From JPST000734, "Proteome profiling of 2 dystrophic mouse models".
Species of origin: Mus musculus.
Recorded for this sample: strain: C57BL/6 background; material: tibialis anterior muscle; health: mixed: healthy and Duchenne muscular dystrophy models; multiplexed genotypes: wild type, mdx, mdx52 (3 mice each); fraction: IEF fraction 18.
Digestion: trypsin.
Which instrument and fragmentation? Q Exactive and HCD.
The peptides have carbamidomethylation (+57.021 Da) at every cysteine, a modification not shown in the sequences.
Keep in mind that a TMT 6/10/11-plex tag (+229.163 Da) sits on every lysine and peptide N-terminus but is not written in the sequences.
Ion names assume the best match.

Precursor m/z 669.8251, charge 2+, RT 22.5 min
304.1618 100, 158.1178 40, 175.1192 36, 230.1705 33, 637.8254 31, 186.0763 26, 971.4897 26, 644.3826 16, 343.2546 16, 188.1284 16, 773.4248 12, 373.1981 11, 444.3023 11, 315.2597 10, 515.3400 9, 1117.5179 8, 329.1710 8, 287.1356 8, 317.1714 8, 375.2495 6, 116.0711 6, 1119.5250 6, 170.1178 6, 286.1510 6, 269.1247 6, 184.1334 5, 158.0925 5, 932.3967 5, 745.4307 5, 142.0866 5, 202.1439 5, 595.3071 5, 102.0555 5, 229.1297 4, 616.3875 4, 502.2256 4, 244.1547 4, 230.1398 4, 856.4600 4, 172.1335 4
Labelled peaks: y(1) at 175.1192; y(2) at 304.1618; b(1) at 343.2546; b(2) at 444.3023; b(3) at 515.3400; b(4) at 644.3826; b(5) at 773.4248; y(1)-NH3 at 158.0925; y(2)-H2O at 286.1510; y(2)-NH3 at 287.1356; y(4)-CH4SO at 502.2256; y(8)-CH4SO at 932.3967; b(6)-CH4SO at 856.4600; b(7)-CH4SO at 971.4897; a(1) at 315.2597; a(4) at 616.3875; a(5) at 745.4307; prec-CH4SO^2 at 637.8254; immonium E at 102.0555; intact tag at 230.1705
What it could be:
  LTAEEM(+15.99)DER - 99%
PTMs: oxidation on M6
Calculated monoisotopic mass: 1337.6336 Da
Error: +1.5 ppm
Explained intensity: 65%
Cleavages seen: 7 of 8
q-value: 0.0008